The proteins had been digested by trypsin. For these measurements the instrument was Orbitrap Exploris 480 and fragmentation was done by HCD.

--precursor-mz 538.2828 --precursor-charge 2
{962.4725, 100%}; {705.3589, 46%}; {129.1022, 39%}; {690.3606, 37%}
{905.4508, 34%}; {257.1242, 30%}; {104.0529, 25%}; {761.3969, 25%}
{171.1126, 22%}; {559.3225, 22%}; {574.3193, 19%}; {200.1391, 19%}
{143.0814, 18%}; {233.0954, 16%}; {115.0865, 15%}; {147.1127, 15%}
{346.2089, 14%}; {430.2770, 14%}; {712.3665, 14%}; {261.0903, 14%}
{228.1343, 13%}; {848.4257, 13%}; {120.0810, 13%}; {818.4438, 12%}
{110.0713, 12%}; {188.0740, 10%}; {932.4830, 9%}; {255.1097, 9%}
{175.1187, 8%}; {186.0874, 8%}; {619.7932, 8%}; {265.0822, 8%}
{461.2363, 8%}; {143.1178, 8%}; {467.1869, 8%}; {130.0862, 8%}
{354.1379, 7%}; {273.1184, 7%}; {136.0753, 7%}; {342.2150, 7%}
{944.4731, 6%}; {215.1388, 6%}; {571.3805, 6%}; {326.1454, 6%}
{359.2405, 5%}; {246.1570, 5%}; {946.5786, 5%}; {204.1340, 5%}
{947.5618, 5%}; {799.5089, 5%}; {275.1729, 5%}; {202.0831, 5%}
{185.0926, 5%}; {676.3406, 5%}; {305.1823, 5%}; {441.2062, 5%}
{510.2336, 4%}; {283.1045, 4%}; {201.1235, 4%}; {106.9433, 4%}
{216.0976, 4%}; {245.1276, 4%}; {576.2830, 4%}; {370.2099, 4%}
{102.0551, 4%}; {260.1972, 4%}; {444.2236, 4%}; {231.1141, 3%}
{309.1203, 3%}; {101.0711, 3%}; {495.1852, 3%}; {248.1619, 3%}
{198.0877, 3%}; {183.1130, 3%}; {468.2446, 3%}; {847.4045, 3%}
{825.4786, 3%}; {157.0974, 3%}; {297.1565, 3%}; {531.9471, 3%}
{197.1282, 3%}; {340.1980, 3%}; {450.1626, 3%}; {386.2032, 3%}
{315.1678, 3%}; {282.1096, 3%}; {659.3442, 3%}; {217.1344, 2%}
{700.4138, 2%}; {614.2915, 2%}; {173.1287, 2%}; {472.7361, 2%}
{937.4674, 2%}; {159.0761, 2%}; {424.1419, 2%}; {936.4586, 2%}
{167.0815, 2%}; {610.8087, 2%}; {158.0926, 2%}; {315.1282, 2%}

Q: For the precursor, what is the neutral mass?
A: It is 1074.551 Da, since (m/z − 1.00728) × 2 gives that value.

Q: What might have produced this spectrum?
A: IGGSAMEAIAR
Estimated probability: 0.99

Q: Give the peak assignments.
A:
102.06 imm E
104.05 imm M
143.12 a_2+
158.09 y_1-NH3+
159.08 int SA
171.11 b_2+
175.12 y_1+
198.09 int GSA-H2O
200.14 a_3+
202.08 int GGS
216.10 int GSA
228.13 b_3+
233.10 int ME-CO
246.16 y_2+
261.09 int ME
273.12 int GGSA
297.16 b_4-H2O+
315.17 b_4+
342.22 y_3-NH3+
359.24 y_3+
386.20 b_5+
430.28 y_4+
444.22 y_9-H2O++
472.74 y_10-H2O++
559.32 y_5+
690.36 y_6+
761.40 y_7+
848.43 y_8+
905.45 y_9+
962.47 y_10+
Further peaks fit a co-eluting peptide: AANIMLDAGAK, 2+, precursor 537.78. Ions: b_2+ 143.08, y_1+ 147.11, b_3+ 257.12, y_3+ 275.17, y_4+ 346.21, b_4+ 370.21, y_5+ 461.24, y_6+ 574.32, y_7+ 705.36, y_8+ 818.44, y_9+ 932.48